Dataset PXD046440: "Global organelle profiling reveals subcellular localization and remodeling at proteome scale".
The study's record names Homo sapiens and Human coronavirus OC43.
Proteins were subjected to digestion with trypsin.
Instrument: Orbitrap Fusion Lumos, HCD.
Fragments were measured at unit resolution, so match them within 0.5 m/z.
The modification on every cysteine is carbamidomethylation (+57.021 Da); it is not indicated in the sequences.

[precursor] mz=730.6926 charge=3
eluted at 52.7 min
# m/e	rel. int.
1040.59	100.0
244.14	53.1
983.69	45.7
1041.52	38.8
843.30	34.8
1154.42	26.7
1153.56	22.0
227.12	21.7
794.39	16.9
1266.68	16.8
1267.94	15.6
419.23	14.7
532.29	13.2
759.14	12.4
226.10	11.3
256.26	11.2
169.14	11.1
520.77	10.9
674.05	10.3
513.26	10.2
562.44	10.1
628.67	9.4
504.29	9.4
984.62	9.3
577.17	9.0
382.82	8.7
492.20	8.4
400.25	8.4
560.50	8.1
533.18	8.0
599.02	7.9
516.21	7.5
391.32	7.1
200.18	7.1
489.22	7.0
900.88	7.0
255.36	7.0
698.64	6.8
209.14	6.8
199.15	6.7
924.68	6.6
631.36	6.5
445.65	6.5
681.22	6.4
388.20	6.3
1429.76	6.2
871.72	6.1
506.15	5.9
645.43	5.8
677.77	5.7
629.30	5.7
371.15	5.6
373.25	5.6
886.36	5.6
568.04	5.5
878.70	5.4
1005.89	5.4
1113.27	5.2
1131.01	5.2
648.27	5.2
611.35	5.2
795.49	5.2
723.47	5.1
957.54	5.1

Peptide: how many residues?
19 residues long.

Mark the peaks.
b2-H2O 226.10 | b2-NH3 227.12 | b2 244.14 | b3-H2O 373.25 | b3 391.32 | y3 400.25 | b4-NH3 489.22 | y8^2+ 492.20 | b4 506.15 | y4 513.26 | y9^2+ 520.77 | y15^3+ 562.44 | y10^2+ 577.17 | y5-NH3 611.35 | y5 628.67 | b6 674.05 | y13^2+ 759.14 | y14^2+ 794.39 | y15^2+ 843.30 | y7 886.36 | y8 983.69 | y8 M+1 984.62 | y9 1040.59 | y9 M+1 1041.52 | y10 1153.56 | y11 1266.68 | y12 1429.76

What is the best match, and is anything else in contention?
DQFDPASYIIGPEEDLPRK
Confidence: very high, 99%